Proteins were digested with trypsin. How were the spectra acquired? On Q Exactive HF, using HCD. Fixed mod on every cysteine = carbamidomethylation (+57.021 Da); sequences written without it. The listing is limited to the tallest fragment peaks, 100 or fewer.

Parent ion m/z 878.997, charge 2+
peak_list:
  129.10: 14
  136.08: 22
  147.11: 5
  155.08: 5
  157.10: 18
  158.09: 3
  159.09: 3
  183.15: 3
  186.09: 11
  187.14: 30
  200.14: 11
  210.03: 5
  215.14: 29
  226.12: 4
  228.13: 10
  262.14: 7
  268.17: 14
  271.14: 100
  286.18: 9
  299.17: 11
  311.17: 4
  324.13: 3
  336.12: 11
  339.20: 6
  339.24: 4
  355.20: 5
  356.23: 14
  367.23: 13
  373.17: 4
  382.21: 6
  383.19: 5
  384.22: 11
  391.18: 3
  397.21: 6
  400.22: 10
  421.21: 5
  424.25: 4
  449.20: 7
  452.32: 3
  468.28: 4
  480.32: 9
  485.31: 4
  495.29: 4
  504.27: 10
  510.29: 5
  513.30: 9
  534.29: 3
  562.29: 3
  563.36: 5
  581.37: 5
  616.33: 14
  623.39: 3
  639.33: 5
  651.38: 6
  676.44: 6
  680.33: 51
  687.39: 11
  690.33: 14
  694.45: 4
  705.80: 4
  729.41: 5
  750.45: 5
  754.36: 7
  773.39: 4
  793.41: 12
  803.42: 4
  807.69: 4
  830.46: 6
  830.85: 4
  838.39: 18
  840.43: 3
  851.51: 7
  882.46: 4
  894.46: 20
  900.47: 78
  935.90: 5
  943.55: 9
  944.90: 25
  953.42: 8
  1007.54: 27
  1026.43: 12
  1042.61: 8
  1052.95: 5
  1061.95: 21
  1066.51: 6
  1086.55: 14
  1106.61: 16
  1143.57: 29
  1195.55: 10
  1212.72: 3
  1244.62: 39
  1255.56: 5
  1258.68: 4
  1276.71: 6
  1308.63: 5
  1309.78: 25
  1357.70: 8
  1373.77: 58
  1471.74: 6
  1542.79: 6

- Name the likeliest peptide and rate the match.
  GVNLPGLVLTLPSM[Oxidation]TTK - very high, 99%

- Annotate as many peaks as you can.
  129.10 a2; 147.11 y1; 157.10 b2; 268.17 LPG internal; 271.14 b3; 356.23 a4; 367.23 PGLV internal; 382.21 NLPG internal; 384.22 b4; 424.25 VNLP internal; 480.32 PGLVL internal; 581.37 PGLVLT internal; 616.33 y6-CH4SO; 623.39 a7; 651.38 b7; 680.33 y6; 687.39 y13^2+; 729.41 y7-CH4SO; 750.45 b8; 793.41 y7; 830.46 y8-CH4SO; 894.46 y8; 943.55 y9-CH4SO; 1007.54 y9; 1042.61 y10-CH4SO; 1106.61 y10; 1212.72 y12-CH4SO; 1276.71 y12; 1309.78 y13-CH4SO; 1373.77 y13
Another precursor seems to contribute: TLANLTGWPLGEIEDK, charge 2, m/z 878.96; its peaks: 215.14 b2; 262.14 y2; 286.18 b3; 391.18 y3; 400.22 b4; 504.27 y4; 513.30 b5; 690.33 y6; 803.42 y7; 900.47 y8; 1086.55 y9; 1143.57 y10; 1244.62 y11; 1357.70 y12; 1471.74 y13; 1542.79 y14